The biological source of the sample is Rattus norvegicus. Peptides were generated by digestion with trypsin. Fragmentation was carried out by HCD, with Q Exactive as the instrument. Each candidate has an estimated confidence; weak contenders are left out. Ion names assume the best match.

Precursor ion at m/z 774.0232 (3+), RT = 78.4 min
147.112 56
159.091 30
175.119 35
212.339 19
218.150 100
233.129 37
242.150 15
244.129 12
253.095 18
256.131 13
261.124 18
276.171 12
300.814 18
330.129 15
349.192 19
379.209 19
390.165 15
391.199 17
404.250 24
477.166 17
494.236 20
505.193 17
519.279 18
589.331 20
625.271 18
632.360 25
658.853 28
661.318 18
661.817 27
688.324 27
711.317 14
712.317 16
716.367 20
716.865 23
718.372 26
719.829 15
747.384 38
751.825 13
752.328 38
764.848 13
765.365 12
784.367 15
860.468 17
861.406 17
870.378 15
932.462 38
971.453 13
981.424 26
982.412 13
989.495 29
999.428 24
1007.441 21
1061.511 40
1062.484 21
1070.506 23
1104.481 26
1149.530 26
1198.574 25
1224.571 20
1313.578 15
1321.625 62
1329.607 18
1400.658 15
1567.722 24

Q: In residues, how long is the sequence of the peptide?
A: 19 amino acid residues.

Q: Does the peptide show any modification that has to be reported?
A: Negative.

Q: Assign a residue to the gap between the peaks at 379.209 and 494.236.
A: The gap equals 115.027 and corresponds to aspartate (D), which has a residue mass of 115.027.

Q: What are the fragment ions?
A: 147.11 [y1 +K]; 218.15 [y2 +A]; 589.33 [y5 +KQD]; 718.37 [y6 +E]; 932.46 [y8 +DV]; 1061.51 [y9 +E]; 1224.57 [y10 +Y]; 1321.63 [y11 +P]; 661.32 [y11++]; 242.15 [b2 +LQ]; 379.21 [b3 +H]; 494.24 [b4 +D]; 625.27 [b5 +M]; 999.43 [b8 +SWT]; 981.42 [b8-H2O]; 982.41 [b8-NH3]; 390.17 [internal PYE]; 505.19 [internal PYED]; 159.09 [immonium W]; 661.82 [y11++ isotope]

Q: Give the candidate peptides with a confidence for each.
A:
#1 LQHDMSWTPYEDVEKQDAK - near certain, 99%

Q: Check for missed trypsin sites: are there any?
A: After K15; 1 in total.